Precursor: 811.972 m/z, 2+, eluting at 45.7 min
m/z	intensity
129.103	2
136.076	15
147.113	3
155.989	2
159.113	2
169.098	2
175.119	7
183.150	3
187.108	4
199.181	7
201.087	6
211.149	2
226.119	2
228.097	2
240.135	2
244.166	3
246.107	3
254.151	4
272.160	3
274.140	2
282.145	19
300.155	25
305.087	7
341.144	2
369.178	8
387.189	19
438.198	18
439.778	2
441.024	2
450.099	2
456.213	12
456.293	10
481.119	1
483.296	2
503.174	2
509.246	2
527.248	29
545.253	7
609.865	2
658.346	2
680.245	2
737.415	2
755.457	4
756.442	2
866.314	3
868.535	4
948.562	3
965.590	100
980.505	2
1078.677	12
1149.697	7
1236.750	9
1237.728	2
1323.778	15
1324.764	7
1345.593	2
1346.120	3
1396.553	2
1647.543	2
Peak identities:
| m/z | ion |
|---|---|
| 175.119 | y1 +R |
| 456.293 | y4 +PAL |
| 755.457 | y7 +GNK |
| 868.535 | y8 +I |
| 965.590 | y9 +P |
| 483.296 | y9++ |
| 1078.677 | y10 +L |
| 1149.697 | y11 +A |
| 1236.750 | y12 +S |
| 1323.778 | y13 +S |
| 201.087 | b2 +[+42.0106]-AS |
| 300.155 | b3 +V |
| 387.189 | b4 +S |
| 545.253 | b6 +SA |
| 658.346 | b7 +L |
| 948.562 | y9-NH3 |
| 609.865 | y12-H2O++ |
| 282.145 | b3-H2O |
| 369.178 | b4-H2O |
| 456.213 | b5-H2O |
| 527.248 | b6-H2O |
| 272.160 | a3 |
| 159.113 | internal SV-CO |
| 169.098 | internal PA |
| 187.108 | internal SV |
| 228.097 | internal SSA-H2O |
| 246.107 | internal SSA |
| 274.140 | internal SVS |
Top candidate: [+42.0106]-ASVSSALPIGNKPALR
How sure: confident
Runners-up: -
Modifications: acetylation on the N-terminus; Monoisotopic mass: 1621.9152 Da; Share of listed intensity explained: 74%; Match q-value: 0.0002; Order not shown by the fragments: A1-S2, G10-K12, P13-L15

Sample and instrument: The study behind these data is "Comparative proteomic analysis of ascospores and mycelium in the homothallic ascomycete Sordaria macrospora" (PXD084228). Origin (species): Sordaria macrospora. The study compares the proteomes of wild-type Sordaria macrospora sexual spores (ascospores) and vegetative mycelium to understand spore stress resistance. Three biological replicates per stage were analysed by label-free quantitative LC-MS after gel fractionation of each sample. Recorded for this sample: genotype: wild type; medium: SWG medium. Protease: trypsin. For these measurements the instrument was Q Exactive HF and fragmentation was done by HCD.